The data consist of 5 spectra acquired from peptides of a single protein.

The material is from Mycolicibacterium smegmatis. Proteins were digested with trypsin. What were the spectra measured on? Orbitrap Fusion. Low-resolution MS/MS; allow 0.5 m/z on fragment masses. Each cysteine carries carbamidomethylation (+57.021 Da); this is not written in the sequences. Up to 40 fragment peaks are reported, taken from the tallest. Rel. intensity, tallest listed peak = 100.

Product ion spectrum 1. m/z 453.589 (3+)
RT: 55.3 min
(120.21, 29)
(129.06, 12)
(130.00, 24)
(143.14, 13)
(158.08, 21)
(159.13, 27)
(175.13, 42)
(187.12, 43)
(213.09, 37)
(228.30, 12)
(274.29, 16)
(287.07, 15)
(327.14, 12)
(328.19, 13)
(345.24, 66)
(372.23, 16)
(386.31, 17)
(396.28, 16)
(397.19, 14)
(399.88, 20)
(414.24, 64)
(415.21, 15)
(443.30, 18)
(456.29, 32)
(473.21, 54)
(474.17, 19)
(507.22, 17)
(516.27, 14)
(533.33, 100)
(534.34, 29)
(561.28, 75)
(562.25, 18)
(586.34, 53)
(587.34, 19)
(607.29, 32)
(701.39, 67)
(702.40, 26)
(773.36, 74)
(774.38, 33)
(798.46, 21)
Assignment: RIGSFPDLQGIR
Match confidence: very strong
Fragment ions: 120.21 (F immonium); 129.06 (a1); 158.08 (y1-NH3); 175.13 (y1); 327.14 (b3 or y3-H2O); 328.19 (y3-NH3); 345.24 (y3); 396.28 (b4-H2O); 399.88 (y7^2); 414.24 (b4); 415.21 (b4 iso1); 456.29 (y4-NH3); 473.21 (y4 or y8^2); 561.28 (b5); 562.25 (b5 iso1); 586.34 (y5); 587.34 (y5 iso1); 701.39 (y6); 702.40 (y6 iso1); 773.36 (b7); 774.38 (b7 iso1); 798.46 (y7)

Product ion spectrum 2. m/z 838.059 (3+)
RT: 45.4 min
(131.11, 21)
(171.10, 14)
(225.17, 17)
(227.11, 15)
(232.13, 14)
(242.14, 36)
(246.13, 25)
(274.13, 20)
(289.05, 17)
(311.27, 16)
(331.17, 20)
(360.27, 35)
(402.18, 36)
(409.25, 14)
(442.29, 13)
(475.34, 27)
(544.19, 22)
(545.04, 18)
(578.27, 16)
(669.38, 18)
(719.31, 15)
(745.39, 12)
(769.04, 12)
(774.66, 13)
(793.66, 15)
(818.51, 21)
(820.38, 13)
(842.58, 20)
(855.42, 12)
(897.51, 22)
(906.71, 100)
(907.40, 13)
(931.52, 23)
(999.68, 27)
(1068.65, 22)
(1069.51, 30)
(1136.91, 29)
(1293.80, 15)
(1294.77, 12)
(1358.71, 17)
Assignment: IQCLGEPESDDTVHIVEDDGRK
Match confidence: very strong
Fragment ions: 225.17 (b2-NH3); 242.14 (b2); 360.27 (y3); 402.18 (b3); 475.34 (y4); 719.31 (y6); 793.66 (y14^2); 818.51 (y7); 897.51 (b16^2 or y16-H2O^2); 906.71 (y16^2); 931.52 (y8); 999.68 (y18^2); 1068.65 (y9)

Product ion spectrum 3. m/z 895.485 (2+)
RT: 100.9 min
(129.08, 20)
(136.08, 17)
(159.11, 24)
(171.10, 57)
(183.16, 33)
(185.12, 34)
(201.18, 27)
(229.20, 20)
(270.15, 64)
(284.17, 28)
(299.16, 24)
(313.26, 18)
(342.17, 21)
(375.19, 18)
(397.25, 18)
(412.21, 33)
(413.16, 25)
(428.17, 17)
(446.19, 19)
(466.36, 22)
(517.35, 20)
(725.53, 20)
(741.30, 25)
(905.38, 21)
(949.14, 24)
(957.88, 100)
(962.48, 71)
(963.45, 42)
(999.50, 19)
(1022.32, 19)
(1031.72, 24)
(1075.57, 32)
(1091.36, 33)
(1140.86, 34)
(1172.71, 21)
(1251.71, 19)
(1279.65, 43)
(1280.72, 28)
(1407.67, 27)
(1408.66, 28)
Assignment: AVVIGAGFIGCEVAASLR
Match confidence: very strong
Fragment ions: 171.10 (b2); 270.15 (b3); 375.19 (y3); 412.21 (a5); 428.17 (y4-H2O); 446.19 (y4); 517.35 (y5); 905.38 (y8); 962.48 (y9); 963.45 (y9 iso1); 1075.57 (y10); 1279.65 (y12); 1280.72 (y12 iso1); 1407.67 (y14); 1408.66 (y14 iso1)

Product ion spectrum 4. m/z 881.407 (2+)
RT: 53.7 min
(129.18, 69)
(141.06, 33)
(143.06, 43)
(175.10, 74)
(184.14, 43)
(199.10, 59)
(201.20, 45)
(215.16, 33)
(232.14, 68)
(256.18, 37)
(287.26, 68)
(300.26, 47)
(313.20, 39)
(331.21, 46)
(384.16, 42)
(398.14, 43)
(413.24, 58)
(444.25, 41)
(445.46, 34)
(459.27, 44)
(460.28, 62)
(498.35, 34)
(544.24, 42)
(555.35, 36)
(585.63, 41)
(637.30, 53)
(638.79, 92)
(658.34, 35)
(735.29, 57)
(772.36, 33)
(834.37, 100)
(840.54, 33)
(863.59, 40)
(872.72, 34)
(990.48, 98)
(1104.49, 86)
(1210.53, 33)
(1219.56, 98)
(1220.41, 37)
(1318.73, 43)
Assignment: GSGIEVDNGVVCDEVGR
Match confidence: very strong
Fragment ions: 175.10 (y1); 184.14 (b3-H2O); 232.14 (y2); 313.20 (y3-H2O); 331.21 (y3); 444.25 (b5); 460.28 (y4); 658.34 (b7); 735.29 (y6); 772.36 (b8); 834.37 (y7); 872.72 (precursor-H2O^2); 990.48 (y9); 1104.49 (y10); 1219.56 (y11); 1220.41 (y11 iso1); 1318.73 (y12)

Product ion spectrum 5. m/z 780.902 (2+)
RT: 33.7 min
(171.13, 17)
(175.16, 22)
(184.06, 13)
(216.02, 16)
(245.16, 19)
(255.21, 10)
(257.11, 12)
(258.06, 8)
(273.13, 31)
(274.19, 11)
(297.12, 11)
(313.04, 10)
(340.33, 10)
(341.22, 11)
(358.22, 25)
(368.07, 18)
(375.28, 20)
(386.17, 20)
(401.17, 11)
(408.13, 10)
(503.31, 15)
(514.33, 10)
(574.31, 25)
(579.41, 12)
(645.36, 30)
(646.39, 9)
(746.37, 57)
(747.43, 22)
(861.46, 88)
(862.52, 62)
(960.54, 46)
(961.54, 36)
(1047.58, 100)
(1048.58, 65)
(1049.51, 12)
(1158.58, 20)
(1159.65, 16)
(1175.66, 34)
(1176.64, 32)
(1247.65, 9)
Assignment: LGSGAQSVDTAAQTVR
Match confidence: very strong
Fragment ions: 171.13 (b2); 175.16 (y1); 257.11 (y2-NH3); 274.19 (y2); 297.12 (b4-H2O); 358.22 (a5 or y3-NH3); 368.07 (b5-H2O); 375.28 (y3); 386.17 (b5); 503.31 (y4); 514.33 (b6); 574.31 (y5); 579.41 (y11-H2O^2); 645.36 (y6); 646.39 (y6 iso1); 746.37 (y7); 747.43 (y7 iso1); 861.46 (y8); 862.52 (y8 iso1); 960.54 (y9); 1047.58 (y10); 1048.58 (y10 iso1); 1158.58 (y11-NH3 or a13); 1175.66 (y11); 1176.64 (y11 iso1)

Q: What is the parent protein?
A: FAD-dependent pyridine nucleotide-disulfide oxidoreductase (MSMEI_1381, I7G5J6).

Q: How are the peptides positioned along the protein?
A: LGSGAQSVDTAAQTVR (80-95), RIGSFPDLQGIR (117-128), AVVIGAGFIGCEVAASLR (149-166), GSGIEVDNGVVCDEVGR (251-267), IQCLGEPESDDTVHIVEDDGRK (332-353).

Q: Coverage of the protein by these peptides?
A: The peptides cover 85 of the 395 residues, i.e. 22%.